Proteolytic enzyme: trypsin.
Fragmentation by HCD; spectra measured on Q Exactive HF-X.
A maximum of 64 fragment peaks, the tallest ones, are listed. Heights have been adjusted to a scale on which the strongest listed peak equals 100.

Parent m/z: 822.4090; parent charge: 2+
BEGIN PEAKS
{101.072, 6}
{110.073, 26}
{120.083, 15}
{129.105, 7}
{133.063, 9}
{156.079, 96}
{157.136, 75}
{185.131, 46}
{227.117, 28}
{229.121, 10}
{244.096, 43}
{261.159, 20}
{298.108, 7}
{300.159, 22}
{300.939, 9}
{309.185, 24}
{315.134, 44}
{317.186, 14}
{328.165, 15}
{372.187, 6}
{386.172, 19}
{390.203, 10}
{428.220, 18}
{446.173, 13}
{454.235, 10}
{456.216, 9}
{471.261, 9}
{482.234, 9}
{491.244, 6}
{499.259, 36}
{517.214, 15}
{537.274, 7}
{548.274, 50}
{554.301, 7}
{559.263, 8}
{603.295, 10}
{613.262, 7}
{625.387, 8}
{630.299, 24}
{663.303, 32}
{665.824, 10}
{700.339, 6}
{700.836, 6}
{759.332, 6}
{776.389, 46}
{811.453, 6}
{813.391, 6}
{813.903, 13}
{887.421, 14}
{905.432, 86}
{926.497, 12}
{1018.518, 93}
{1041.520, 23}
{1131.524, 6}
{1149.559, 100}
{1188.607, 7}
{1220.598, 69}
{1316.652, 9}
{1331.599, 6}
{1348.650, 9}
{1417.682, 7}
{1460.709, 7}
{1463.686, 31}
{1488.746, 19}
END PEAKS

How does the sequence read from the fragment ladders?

Charge 2+ and m/z 822.4090 put the neutral mass of the precursor at 1642.803 Da.

y series | from C-terminus | start H2O + H+ (19.018):
y1 156.079: +137.061 = H
y2 227.117: +71.038 = A
y3 328.165: +101.048 = T
y4 456.216: +128.051 = Q
y5 603.295: +147.079 = F
Between the last y ion and the whole peptide (MH+): 1040.52 = a gap, left open

For the b series, read from the N-terminus and start from a proton (1.007):
b(n) 625.387: +624.380 = a gap, left open
b(n) 811.453: +186.066 = W
b(n) 926.497: +115.044 = D
b(n) 1041.520: +115.023 = D
b(n) 1188.607: +147.087 = F
b(n) 1316.652: +128.045 = Q
b(n) 1417.682: +101.030 = T
The last b ion falls 208.12 short of MH+ minus water, which corresponds to a gap, left open

What the steps support is <gap 624.380>WDDFQTAH; they leave the rest open.

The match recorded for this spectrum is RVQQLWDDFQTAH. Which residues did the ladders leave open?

RVQQL weighs 624.371, for the gap of 624.380.
The whole peptide comes to 1642.785 Da, against 1642.803 measured.

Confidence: 0.99
Fragment matches:
156.079: y1
227.117: y2
328.165: y3
456.216: y4
603.295: y5
625.387: b5
811.453: b6
926.497: b7
1041.520: b8
1188.607: b9
1316.652: b10
1417.682: b11
1488.746: b12
700.339: b11-H2O++
700.836: b11-NH3++
813.391: p-H2O++
813.903: p-NH3++
101.072: imm Q
110.073: imm H
120.083: imm F